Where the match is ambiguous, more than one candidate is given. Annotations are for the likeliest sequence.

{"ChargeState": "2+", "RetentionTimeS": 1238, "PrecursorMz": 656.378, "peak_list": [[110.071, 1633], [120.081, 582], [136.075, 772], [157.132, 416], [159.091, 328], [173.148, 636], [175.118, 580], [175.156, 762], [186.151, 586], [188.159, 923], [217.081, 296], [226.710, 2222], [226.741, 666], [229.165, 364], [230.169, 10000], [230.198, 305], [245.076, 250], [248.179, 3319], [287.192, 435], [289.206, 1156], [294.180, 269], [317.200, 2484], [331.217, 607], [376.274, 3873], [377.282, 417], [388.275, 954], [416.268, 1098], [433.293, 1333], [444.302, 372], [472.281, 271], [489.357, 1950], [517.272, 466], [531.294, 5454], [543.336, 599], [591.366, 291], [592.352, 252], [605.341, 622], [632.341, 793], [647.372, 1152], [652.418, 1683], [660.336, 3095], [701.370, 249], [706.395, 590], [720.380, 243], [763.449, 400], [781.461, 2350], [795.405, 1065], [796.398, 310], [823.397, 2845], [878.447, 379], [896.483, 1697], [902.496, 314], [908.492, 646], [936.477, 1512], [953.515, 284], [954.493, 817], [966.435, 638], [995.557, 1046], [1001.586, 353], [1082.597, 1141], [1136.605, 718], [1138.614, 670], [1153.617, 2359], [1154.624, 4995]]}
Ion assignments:
376.274	y1 +K(tmt)
489.357	y2 +L
652.418	y3 +Y
781.461	y4 +E
896.483	y5 +D
995.557	y6 +V
317.200	b1 +(tmt)-S
416.268	b2 +V
531.294	b3 +D
660.336	b4 +E
823.397	b5 +Y
936.477	b6 +L
763.449	y4-H2O
289.206	a1
388.275	a2
632.341	a4
795.405	a5
908.492	a6
647.372	parent-H2O 2+
217.081	internal DE-CO
245.076	internal DE
136.075	Y immonium
230.169	cleaved tag
377.282	y1 isotope
796.398	a5 isotope
Plausible peptides:
  (tmt)-SVDEYLK(tmt) (prob. 0.99)
Explained intensity: 59% | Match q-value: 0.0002 | Precursor neutral mass: 1310.741 Da | Order not shown by the fragments: none

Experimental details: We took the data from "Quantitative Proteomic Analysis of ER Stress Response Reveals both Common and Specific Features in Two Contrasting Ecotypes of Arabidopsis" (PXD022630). Sample from Arabidopsis thaliana. The sample: material: whole seedlings. Digestion: trypsin. Spectra from Q Exactive, fragmentation method HCD.